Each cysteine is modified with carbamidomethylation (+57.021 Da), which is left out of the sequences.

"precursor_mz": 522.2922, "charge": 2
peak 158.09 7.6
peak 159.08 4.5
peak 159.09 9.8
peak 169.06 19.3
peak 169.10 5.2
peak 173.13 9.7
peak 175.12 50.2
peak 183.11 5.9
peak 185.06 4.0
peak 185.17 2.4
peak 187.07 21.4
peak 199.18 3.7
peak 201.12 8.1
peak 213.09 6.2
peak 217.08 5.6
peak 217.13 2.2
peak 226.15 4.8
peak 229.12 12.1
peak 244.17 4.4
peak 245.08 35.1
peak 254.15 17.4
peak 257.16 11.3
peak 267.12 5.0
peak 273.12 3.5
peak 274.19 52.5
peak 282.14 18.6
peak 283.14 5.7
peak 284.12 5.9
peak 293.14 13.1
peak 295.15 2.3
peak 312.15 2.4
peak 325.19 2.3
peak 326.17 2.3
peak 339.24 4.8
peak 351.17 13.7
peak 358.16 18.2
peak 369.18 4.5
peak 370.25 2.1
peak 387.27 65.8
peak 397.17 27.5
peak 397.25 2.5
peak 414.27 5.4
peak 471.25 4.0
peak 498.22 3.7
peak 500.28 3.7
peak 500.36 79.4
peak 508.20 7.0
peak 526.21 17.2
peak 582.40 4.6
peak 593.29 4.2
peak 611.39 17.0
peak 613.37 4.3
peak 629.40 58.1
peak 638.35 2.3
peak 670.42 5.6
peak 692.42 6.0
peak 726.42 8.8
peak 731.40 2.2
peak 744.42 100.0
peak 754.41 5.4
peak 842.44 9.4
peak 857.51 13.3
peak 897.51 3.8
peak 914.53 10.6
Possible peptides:
* EGLDELIVR (confidence 99%)
Mods: none | Precursor error: +3.8 ppm | Measured neutral mass: 1042.570 Da
Peaks accounted for: {"744.42": "y6", "500.36": "y4", "387.27": "y3", "629.40": "y5", "274.19": "y2", "175.12": "y1", "245.08": "internal DE", "397.17": "b4-H2O", "187.07": "b2", "169.06": "b2-H2O", "282.14": "b3-H2O", "358.16": "internal LDE", "526.21": "b5-H2O", "611.39": "y5-H2O", "857.51": "y7", "229.12": "internal LD", "257.16": "y2-NH3", "914.53": "y8", "726.42": "y6-H2O", "201.12": "internal LD-CO", "158.09": "y1-NH3", "217.08": "internal DE-CO", "159.08": "a2", "471.25": "internal LDEL", "897.51": "y8-NH3", "370.25": "y3-NH3"}

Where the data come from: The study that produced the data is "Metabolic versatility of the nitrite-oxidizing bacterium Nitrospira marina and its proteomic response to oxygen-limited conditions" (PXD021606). The sample under study is from Nitrospira marina Nb-295. Recorded for this sample: strain: Nb-295; material: cells. enzyme=trypsin. The instrument used was Q Exactive.